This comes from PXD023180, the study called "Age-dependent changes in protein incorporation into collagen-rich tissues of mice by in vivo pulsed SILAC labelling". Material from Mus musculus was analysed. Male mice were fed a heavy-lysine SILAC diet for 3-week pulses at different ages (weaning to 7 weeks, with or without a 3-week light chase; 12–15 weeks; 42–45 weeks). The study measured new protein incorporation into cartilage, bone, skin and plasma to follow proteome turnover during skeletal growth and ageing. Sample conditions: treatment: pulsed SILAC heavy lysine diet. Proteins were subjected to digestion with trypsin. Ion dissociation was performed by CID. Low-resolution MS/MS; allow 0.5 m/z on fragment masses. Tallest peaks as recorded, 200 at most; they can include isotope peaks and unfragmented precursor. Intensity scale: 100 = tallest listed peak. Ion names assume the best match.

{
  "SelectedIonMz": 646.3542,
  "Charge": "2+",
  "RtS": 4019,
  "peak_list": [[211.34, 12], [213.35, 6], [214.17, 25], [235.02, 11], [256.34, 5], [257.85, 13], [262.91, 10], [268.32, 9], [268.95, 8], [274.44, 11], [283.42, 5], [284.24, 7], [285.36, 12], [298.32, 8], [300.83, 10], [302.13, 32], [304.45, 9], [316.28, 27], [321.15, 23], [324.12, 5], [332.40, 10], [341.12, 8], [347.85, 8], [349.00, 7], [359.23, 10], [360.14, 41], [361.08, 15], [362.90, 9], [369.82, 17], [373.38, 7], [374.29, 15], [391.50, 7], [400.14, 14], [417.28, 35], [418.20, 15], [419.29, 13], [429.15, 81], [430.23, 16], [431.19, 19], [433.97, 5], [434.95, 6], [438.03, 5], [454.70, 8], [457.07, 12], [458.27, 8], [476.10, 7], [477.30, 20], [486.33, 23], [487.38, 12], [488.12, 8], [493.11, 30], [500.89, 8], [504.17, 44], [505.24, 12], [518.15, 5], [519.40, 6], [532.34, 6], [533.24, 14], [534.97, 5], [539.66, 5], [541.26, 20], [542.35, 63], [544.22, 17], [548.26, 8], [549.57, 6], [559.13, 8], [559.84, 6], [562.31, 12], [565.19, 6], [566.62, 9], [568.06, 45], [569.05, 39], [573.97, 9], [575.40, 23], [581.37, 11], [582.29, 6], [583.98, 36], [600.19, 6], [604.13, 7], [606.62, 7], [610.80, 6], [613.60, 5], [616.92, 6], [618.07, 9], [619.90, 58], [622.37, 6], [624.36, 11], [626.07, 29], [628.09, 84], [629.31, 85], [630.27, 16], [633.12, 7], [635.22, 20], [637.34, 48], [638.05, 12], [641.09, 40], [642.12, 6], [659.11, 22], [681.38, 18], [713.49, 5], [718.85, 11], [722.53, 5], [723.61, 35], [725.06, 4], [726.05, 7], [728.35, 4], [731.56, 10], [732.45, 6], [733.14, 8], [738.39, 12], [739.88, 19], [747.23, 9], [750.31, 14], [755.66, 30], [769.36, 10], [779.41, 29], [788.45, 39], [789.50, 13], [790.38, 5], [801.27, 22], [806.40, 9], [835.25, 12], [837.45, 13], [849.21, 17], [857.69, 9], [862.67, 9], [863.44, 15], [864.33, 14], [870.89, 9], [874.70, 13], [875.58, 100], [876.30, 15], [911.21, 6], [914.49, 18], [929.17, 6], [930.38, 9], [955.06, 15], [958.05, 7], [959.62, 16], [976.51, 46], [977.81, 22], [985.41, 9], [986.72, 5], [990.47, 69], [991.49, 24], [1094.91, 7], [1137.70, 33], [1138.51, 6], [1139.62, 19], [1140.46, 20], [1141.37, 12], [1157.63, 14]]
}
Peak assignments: 284.24: b3-H2O, 302.13: b3, 316.28: y2, 417.28: b4, 429.15: y3, 430.23: y3 13C, 504.17: b5, 505.24: b5 13C, 542.35: y4, 618.07: y10++, 633.12: b6-H2O, 637.34: prec-H2O++, 750.31: b7, 788.45: y6, 789.50: y6 13C, 863.44: b8, 875.58: y7, 976.51: b9, 990.47: y8, 991.49: y8 13C, 1137.70: y9, 1138.51: y9 13C, 1139.62: b10
Proposed peptide: GPFDSFVILYK[+6.0201]
Match probability: 0.99
Modifications: a heavy SILAC label on K11; Formula: C58[13C]6H92N12O16; Theoretical neutral mass: 1290.6956 Da; Mass error: -1.3 ppm; Matched intensity: 29%; Bonds covered: 9 of 10; Neutral mass: 1290.694 Da; Stretches of unproven order: F6-V7